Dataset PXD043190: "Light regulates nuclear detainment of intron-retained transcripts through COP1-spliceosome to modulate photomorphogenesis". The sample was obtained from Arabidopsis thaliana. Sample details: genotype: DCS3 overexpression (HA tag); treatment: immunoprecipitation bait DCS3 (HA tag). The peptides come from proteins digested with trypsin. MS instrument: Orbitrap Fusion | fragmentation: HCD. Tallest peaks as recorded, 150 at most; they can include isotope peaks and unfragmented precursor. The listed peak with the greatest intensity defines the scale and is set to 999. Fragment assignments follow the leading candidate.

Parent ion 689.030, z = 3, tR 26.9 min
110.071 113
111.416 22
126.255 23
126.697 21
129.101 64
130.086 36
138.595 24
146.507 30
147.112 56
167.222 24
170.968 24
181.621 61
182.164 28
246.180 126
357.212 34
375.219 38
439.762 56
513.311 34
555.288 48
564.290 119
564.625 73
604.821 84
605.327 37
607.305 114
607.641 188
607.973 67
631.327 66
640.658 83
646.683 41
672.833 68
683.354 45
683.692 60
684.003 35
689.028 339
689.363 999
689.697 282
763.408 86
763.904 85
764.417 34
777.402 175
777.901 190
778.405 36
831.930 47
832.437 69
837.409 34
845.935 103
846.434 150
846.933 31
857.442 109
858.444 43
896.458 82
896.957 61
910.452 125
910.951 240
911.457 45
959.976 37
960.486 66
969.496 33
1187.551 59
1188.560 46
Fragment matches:
immonium H: 110.071
y1-H2O: 129.101
y1-NH3: 130.086
y1: 147.112
y2: 246.180
y3-H2O: 357.212
y3: 375.219
y7 2+: 439.762
b5: 513.311
y10 2+: 604.821
y10 2+ isotope: 605.327
prec-NH3 3+: 683.354
prec-NH3 3+ isotope: 683.692
prec 3+: 689.028
b14 2+: 777.402
b14 2+ isotope: 777.901
b14 2+ 2nd isotope: 778.405
b15-NH3 2+: 837.409
b15 2+: 845.935
b15 2+ isotope: 846.434
b15 2+ 2nd isotope: 846.933
b8: 857.442
b8 isotope: 858.444
b16 2+: 910.452
b16 2+ isotope: 910.951
b16 2+ 2nd isotope: 911.457
b17 2+: 959.976
b17 2+ isotope: 960.486
b11: 1187.551
b11 isotope: 1188.560
Proposed peptide: RLGSVQTDNTDRPIHEVK, 0.90
Elemental formula: C86H145N29O30; Share of listed intensity explained: 47%; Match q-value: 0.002; Residues whose order the peaks leave open: R1-V5, Q6-D8, N9-D11, R12-I14